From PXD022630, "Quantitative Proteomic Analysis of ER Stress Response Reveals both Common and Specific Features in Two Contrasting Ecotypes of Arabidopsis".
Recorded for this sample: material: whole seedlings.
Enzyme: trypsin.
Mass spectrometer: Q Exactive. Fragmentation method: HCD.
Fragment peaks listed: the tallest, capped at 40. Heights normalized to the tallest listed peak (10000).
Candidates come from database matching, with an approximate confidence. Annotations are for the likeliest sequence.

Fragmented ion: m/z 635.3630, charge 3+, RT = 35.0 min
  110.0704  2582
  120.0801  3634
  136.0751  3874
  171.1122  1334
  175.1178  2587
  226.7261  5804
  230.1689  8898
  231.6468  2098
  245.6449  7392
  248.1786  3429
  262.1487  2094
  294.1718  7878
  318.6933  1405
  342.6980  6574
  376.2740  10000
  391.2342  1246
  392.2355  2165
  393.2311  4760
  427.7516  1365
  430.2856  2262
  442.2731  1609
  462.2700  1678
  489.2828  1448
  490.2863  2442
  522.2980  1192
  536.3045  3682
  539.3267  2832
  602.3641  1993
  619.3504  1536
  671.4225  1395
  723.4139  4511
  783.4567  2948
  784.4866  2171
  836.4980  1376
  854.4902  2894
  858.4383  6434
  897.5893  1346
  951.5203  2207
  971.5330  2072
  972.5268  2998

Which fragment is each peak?
y1 175.1178; y4 442.2731; y5 539.3267; y6++ 318.6933; y7 723.4139; y8 836.4980; y9 951.5203; b1 393.2311; b2 490.2863; b5 783.4567; b6 854.4902; y5-NH3 522.2980; y6-NH3 619.3504; internal-PPPV 391.2342; internal-PPPVA 462.2700; imm Y 136.0751; cleaved tag 230.1689

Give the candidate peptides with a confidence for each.
(+229.16)-YPPPVAVDLSPPPAVR (99%)

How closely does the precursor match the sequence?
A theoretical m/z of 635.3663 puts the error at -5.2 ppm.

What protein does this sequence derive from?
Conserved oligomeric Golgi complex subunit 6 (COG6, Q6NMI3), residues 415 to 430 (shared; other genes: 2).

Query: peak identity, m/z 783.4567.
Identity of m/z 783.4567: b5 - the first 5 residues (YPPPV), charge 1+.

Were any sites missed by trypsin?
None present.